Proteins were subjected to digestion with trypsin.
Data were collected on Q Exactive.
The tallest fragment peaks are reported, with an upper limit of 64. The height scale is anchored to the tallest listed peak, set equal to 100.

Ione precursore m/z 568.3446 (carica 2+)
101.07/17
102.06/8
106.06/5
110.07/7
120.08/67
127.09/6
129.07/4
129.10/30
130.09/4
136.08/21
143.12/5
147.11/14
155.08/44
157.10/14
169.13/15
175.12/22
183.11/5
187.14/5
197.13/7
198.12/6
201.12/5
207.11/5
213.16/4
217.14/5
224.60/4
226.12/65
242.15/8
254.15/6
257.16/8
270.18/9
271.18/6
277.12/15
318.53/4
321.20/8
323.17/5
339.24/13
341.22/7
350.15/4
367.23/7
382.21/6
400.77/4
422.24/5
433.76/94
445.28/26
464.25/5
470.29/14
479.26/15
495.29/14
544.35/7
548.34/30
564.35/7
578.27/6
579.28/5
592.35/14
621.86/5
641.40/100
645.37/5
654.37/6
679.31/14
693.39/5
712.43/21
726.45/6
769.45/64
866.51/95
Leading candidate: VGIPGAPVGLQK
Chance of being right: 99%
Formula: C52H90N14O14 | Monoisotopic mass: 1134.6761 Da | Precursor error: -1.3 ppm | Bond coverage: 8 of 11 | Neutral mass: 1134.675 Da | Residues the ladder does not order: V1-G2, G9-Q11
Ion assignments: y6 641.40, y9 866.51, y9(2+) 433.76, internal PGA 226.12, y8 769.45, internal PG 155.08, a2 129.10, y4 445.28, y7 712.43, imm(Q) 101.07, internal PGAPVG 479.26, internal PV-CO 169.13, y1 147.11, b2 157.10, b6 495.29, b7 592.35, a4 339.24, b3 270.18, y6(2+) 321.20, internal LQ 242.15, y2-H2O 257.16, a7 564.35, y5 544.35, internal PV 197.13, b4 367.23, internal PVG 254.15, internal PG-CO 127.09, internal PGAPV 422.24, internal PGAP 323.17, internal GA 129.07, y1-NH3 130.09